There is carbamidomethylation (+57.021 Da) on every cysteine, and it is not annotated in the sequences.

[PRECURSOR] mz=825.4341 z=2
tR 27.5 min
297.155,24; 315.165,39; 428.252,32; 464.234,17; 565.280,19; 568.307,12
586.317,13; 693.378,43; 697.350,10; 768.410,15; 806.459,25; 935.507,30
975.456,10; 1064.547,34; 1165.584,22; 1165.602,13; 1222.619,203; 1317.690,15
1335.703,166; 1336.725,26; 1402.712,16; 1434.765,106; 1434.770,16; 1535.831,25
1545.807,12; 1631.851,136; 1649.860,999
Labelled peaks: y4 = 464.23 | y5 = 565.28 | y6 = 693.38 | y7 = 806.46 | y8 = 935.51 | y9 = 1064.55 | y10 = 1165.60 | y11 = 1222.62 | y12 = 1335.70 | y13 = 1434.77 | y14 = 1535.83 | y14++ = 768.41 | b3 = 315.17 | b4 = 428.25 | b6 = 586.32 | b13 = 1402.71 | y12-H2O = 1317.69 | b3-H2O = 297.16 | b6-H2O = 568.31 | b7-H2O = 697.35 | precursor = 1649.86
Proposed sequence: NTVLGTEEIKTSETK
Reliability: near certain
Also possible: none found
Mods: none
Calculated mass: 1648.8519 Da
Share of listed intensity explained: 85%
Protein match: T9SS C-terminal target domain-containing protein (D1632_01190, A0A3M7LDK6)
Observed mass: 1648.854 Da
Residues the ladder does not order: S12-E13, T14-K15

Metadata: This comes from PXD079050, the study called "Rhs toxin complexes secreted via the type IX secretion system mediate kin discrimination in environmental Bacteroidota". This one is from Chryseobacterium nematophagum. Sample details: material: culture supernatant (secreted proteins); genotype: wild type; time: overnight culture; extract: TCA precipitation. The peptides result from digestion with trypsin. Run on timsTOF HT.